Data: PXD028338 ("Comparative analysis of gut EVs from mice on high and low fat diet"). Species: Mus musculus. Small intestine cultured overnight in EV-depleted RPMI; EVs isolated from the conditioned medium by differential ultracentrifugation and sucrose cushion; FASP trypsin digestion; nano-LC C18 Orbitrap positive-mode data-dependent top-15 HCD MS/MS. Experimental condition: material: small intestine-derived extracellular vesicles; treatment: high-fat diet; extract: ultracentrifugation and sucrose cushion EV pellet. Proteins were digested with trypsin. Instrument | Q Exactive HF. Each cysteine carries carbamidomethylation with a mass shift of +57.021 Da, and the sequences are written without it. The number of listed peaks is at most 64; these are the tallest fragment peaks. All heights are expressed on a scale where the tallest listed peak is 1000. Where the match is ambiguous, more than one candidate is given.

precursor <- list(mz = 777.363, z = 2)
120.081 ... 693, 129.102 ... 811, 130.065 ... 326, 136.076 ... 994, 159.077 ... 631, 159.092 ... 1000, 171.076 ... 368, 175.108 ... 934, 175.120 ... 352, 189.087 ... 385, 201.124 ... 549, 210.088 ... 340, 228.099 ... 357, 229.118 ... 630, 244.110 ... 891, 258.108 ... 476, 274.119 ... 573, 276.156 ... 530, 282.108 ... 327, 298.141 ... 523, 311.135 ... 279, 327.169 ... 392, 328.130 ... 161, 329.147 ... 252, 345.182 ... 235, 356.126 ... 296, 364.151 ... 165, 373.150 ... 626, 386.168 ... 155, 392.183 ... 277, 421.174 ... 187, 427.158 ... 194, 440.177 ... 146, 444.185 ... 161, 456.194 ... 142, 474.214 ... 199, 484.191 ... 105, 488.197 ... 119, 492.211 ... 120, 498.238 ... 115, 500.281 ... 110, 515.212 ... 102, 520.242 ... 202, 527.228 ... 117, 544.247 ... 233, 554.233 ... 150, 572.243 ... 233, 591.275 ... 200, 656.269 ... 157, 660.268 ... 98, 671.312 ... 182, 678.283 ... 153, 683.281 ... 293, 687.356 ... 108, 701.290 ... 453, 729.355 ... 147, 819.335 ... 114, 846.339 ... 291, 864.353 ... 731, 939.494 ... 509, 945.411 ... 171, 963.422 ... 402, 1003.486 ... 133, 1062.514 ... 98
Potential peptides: {"WGEAGAEYVVESTGV": "99%"}
Modified residues: none; Calculated monoisotopic mass: 1552.7046 Da; Intensity explained: 44%; Bonds covered: 9 of 14; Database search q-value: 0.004; Specificity: one end was not made by the enzyme; Stretches of unproven order: W1-G2, G5-A6, V10-S12, G14-V15
Annotation: 136.076 -> Imm-Y, 159.092 -> Imm-W, 175.108 -> y2, 244.110 -> b2, 258.108 -> GEA internal, 276.156 -> y3, 329.147 -> EAGA internal, 364.151 -> AEY internal, 373.150 -> b3, 392.183 -> EYV internal, 421.174 -> GAEY internal, 444.185 -> b4, 474.214 -> y5-H2O, 554.233 -> b6-H2O, 572.243 -> b6, 683.281 -> b7-H2O, 701.290 -> b7, 846.339 -> b8-H2O, 864.353 -> b8, 945.411 -> b9-H2O, 963.422 -> b9